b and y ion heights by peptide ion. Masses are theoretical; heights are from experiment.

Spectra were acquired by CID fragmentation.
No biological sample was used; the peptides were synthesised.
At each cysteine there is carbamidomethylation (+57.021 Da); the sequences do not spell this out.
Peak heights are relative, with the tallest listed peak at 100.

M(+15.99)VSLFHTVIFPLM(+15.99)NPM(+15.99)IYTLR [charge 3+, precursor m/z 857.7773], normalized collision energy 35
247.11 2 b2
288.20 2 y2
333.20 3 y5++
334.14 4 b3
366.18 2 b6++
389.25 9 y3
447.23 2 b4
455.25 15 y7++
466.24 6 b8++
512.27 8 y8++
552.31 17 y4
585.79 8 y9++
594.30 9 b5
596.32 27 b10++
642.33 7 y10++
644.84 16 b11++
665.40 15 y5
701.38 23 b12++
731.35 22 b6
764.39 93 y12++
774.90 17 b13++
812.43 16 y6
820.93 12 y13++
831.92 29 b14++
832.40 27 b7
880.45 6 b15++
909.49 41 y7
931.47 10 b8
953.97 5 b16++
989.52 25 y16++
1010.51 14 b17++
1023.53 32 y8
1044.55 54 b9
1063.05 7 y17++
1092.04 11 b18++
1119.59 13 y18++
1142.56 8 b19++
1170.56 17 y9
1191.62 100 b10
1199.11 6 b20++
1212.64 8 y20++
1283.65 6 y10
1288.68 4 b11
1380.70 15 y11
1401.76 6 b12
1527.77 1 y12
1548.80 3 b13
1662.84 1 b14

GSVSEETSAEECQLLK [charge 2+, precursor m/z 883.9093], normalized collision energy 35
260.20 4 y2
331.16 2 b4
373.28 10 y3
460.20 4 b5
501.34 9 y4
539.27 1 y9++
589.25 8 b6
654.31 13 y11++
661.37 46 y5
690.29 15 b7
718.83 2 y12++
762.35 16 y13++
777.33 13 b8
790.41 64 y6
811.88 23 y14++
848.36 20 b9
855.40 6 y15++
919.46 100 y7
977.41 17 b10
990.49 80 y8
1077.52 89 y9
1106.45 17 b11
1178.57 74 y10
1266.48 10 b12
1307.61 41 y11
1394.54 10 b13
1436.66 11 y12
1507.62 18 b14
1523.69 7 y13
1620.71 34 b15
1622.76 1 y14

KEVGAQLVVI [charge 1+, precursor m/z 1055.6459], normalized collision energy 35
330.24 1 y3
357.21 3 b3
414.23 1 b4
443.32 1 y4
485.27 4 b5
571.38 1 y5
613.33 7 b6
642.42 1 y6
699.44 1 y7
726.41 18 b7
798.51 2 y8
825.48 82 b8
924.55 100 b9
927.55 1 y9